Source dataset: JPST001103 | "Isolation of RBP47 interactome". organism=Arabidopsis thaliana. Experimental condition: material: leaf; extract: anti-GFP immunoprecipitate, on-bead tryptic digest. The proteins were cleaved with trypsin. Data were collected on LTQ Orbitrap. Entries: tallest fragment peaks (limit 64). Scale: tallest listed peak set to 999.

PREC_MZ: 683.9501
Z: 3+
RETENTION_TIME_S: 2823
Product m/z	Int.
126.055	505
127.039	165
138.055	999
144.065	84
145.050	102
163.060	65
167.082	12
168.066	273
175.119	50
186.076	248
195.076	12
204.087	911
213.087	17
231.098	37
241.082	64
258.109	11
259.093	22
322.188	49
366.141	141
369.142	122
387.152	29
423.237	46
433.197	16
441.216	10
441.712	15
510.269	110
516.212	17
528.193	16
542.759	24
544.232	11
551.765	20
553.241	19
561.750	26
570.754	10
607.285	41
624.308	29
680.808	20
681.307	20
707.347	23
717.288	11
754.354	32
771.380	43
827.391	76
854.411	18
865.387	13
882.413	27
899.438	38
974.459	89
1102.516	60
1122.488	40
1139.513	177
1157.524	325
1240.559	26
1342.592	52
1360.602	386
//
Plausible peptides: {"EEQFN[Glycan:HexNAc2Hex3]STFR": "90%"}
Modified residues: an N-glycan of composition HexNAc2Hex3 on N5 | Precursor error: -1.8 ppm | Share of listed intensity explained: 73% | Measured neutral mass: 2048.828 Da | Residues whose order the peaks leave open: none
Ion assignments:
mz,ion
175.119,y_1
322.188,y_2
423.237,y_3
510.269,y_4
624.308,y_5
771.380,y_6
899.438,y_7
259.093,b_2
387.152,b_3
607.285,y_5-NH3
754.354,y_6-NH3
882.413,y_7-NH3
441.216,y_7-H2O^2
441.712,y_7-NH3^2
241.082,b_2-H2O
369.142,b_3-H2O
516.212,b_4-H2O
717.288,b_6-H2O
231.098,a_2
138.055,HexNAc fragment
144.065,HexNAc fragment
168.066,HexNAc-2H2O
186.076,HexNAc-H2O
204.087,HexNAc
366.141,HexHexNAc
528.193,Hex2HexNAc
680.808,Y1^2
1157.524,Y0
1360.602,Y1
258.109,int. EQ
681.307,Y1^2+i